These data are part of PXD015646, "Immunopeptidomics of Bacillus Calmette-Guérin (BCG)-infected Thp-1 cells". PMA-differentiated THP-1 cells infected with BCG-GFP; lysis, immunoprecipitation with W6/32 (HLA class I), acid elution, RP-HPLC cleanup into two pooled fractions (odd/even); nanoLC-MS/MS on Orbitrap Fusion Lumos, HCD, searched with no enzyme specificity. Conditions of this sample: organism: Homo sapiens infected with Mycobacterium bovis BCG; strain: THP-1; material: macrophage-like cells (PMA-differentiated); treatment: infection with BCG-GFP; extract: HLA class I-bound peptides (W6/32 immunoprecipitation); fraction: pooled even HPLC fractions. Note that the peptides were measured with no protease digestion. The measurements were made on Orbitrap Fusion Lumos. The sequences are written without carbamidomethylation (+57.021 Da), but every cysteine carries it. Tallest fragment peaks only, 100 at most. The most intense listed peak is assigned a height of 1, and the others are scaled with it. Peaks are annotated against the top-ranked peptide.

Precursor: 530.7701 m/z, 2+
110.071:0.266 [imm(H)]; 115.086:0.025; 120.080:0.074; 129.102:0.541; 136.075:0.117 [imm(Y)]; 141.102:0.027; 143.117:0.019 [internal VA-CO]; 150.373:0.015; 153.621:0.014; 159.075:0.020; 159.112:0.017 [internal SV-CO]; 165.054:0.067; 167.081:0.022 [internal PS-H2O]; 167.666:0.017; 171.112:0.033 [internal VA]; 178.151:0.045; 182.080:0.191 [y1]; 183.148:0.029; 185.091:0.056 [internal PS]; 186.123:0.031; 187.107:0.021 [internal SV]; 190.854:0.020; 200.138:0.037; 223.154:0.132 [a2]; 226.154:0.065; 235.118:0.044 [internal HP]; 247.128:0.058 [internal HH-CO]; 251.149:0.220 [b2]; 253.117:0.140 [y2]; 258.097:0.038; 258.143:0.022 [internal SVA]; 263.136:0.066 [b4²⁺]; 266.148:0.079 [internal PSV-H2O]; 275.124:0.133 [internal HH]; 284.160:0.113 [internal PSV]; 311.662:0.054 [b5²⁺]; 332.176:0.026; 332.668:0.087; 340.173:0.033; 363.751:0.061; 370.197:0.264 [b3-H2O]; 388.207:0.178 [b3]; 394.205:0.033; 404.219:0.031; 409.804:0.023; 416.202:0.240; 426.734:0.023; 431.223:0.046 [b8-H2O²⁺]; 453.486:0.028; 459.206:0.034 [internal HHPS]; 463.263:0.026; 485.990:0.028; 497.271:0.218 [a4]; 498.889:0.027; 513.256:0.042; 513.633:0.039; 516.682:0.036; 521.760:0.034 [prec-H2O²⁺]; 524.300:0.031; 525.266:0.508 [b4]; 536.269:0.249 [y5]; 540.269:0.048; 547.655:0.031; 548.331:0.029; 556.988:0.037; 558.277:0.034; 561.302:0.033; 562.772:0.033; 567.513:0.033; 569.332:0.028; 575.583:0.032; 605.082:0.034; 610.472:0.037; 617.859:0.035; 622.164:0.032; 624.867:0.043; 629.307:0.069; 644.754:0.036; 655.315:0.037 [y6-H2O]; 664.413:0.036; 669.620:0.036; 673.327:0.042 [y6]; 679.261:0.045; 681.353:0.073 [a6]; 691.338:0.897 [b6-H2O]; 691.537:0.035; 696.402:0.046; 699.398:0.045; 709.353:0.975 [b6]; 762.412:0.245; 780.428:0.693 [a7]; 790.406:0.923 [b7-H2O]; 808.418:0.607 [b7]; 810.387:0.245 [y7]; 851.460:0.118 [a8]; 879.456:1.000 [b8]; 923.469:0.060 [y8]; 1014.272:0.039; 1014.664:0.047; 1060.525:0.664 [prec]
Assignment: HLHHPSVAY, 0.99
Modified residues: none
Chemical formula: C49H69N15O12
Calculated monoisotopic mass: 1059.5250 Da
Precursor mass error: +0.6 ppm
Matched intensity: 76%
Backbone bonds with an ion: 8 of 8
From protein: Bromodomain adjacent to zinc finger domain protein 2A (BAZ2A, Q9UIF9)
Measured neutral mass: 1059.526 Da
Residues the ladder does not order: none